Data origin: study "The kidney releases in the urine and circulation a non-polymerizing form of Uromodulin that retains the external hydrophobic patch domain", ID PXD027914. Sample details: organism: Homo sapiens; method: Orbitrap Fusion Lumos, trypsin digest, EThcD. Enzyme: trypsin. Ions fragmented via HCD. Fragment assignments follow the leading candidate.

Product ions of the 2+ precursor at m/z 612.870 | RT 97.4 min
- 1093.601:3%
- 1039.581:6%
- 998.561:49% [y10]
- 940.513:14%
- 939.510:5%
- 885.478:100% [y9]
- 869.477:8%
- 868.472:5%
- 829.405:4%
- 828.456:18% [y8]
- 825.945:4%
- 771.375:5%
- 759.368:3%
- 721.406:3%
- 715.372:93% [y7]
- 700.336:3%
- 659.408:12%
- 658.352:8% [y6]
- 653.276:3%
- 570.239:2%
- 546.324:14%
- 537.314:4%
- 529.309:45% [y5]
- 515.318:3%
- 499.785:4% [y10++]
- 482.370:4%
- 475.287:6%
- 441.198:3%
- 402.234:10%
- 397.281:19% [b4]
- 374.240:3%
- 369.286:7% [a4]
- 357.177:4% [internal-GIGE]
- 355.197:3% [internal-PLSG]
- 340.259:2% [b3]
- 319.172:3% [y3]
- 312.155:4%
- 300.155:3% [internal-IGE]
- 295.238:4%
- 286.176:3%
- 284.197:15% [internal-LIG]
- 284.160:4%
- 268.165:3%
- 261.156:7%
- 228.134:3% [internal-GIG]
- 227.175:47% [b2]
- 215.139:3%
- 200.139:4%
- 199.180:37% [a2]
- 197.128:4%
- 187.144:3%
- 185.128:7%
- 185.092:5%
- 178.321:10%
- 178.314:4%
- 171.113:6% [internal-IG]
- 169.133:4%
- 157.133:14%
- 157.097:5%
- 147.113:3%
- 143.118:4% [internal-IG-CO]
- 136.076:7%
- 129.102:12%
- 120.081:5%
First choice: LLIGIGEPLSGR (prob. 0.50) or LLIGLGEPLSGR (prob. 0.50)
Leucine and isoleucine cannot be told apart here.
Likely also present: QGAKDYLTKPVDEETLIATLNK [z=4] - 147.113 [y1]; 261.156 [y2]; 374.240 [y3]; 475.287 [y4]; 546.324 [y5]; 659.408 [y6]